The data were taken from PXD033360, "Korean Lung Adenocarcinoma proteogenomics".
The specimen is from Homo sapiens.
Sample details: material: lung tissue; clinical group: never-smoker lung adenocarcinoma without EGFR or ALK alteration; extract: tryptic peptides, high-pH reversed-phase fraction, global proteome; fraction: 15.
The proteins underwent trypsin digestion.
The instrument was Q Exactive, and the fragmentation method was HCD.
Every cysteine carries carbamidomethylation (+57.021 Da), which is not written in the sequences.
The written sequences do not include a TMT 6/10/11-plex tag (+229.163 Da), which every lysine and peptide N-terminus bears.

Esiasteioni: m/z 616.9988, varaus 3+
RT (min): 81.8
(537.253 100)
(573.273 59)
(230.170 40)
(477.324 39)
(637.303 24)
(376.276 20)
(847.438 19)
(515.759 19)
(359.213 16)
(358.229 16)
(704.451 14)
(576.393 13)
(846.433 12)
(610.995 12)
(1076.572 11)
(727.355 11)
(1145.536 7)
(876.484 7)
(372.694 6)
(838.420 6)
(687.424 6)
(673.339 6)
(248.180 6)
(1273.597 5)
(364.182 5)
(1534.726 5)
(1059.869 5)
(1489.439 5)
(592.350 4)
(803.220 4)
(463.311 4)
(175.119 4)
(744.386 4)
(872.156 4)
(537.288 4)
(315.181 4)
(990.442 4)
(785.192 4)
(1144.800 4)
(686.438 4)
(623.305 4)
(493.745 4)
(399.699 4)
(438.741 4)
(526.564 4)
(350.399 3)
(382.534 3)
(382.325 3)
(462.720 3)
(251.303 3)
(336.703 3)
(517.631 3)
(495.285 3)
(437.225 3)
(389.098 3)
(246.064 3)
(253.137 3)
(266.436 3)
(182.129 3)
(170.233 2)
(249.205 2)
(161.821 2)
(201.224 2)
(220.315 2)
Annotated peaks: 376.276 -> y1, 477.324 -> y2, 576.393 -> y3, 704.451 -> y4, 359.213 -> b1, 315.181 -> b3^2, 744.386 -> b4, 372.694 -> b4^2, 515.759 -> b7^2, 1145.536 -> b8, 573.273 -> b8^2, 1273.597 -> b9, 637.303 -> b9^2, 686.438 -> y4-H2O, 687.424 -> y4-NH3, 727.355 -> b4-NH3, 364.182 -> b4-NH3^2, 399.699 -> b5-NH3^2, 610.995 -> precursor-H2O^3, 230.170 -> intact tag
Peptide candidates:
#1 ENRDATNDQVTK, probability 99%
Modified residues: only the fixed ones
Formula: C70[13C]8H131N21[15N]2O28
Calculated mass: 1847.9743 Da
Mass error: +0.1 ppm
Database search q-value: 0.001
Protein: Isocitrate dehydrogenase [NADP] cytoplasmic (IDH1, O75874)
Taxon: Homo sapiens
Specificity: one end was not made by the enzyme
Order taken from the database: N2-R3, A5-N7